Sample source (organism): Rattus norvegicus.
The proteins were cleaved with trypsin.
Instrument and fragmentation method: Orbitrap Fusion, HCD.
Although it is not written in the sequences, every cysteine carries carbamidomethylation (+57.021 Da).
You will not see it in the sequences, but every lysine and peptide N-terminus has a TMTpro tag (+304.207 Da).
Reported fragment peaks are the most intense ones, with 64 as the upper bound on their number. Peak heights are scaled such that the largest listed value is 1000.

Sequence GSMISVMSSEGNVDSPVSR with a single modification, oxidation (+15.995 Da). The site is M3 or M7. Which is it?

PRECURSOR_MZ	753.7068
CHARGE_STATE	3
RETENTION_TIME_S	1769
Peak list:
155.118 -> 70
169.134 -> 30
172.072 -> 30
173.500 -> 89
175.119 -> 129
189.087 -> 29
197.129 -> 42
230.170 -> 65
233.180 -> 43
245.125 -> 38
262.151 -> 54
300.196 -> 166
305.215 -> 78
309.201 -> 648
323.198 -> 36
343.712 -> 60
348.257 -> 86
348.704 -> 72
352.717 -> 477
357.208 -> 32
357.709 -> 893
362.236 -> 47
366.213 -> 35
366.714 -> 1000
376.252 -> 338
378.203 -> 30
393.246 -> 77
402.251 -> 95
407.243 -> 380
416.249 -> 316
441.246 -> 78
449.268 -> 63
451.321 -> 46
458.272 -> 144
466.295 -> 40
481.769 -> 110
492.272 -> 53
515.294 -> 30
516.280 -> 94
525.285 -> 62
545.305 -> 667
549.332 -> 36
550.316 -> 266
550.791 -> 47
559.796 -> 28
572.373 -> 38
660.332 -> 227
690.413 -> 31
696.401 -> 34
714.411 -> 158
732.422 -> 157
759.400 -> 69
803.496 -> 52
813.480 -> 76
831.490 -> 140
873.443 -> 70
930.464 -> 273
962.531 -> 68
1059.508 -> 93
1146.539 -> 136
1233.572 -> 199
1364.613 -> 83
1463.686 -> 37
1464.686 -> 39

It sits on M3: GSM[Oxidation]ISVMSSEGNVDSPVSR. Checked against y13 at 1364.613 and y14 at 1463.686: M3 fits, no fit for M7.

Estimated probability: 0.85
Fragment annotation:
175.119 y1
245.125 y2-NH3
262.151 y2
305.215 cleaved tag
362.236 b1
441.246 y4-NH3
449.268 b2
458.272 y4
545.305 y5
660.332 y6
732.422 b5-CH4SO
759.400 y7
831.490 b6-CH4SO
873.443 y8
930.464 y9
962.531 b7-CH4SO
1059.508 y10
1146.539 y11
1233.572 y12
1364.613 y13
1463.686 y14
1464.686 y14 isotope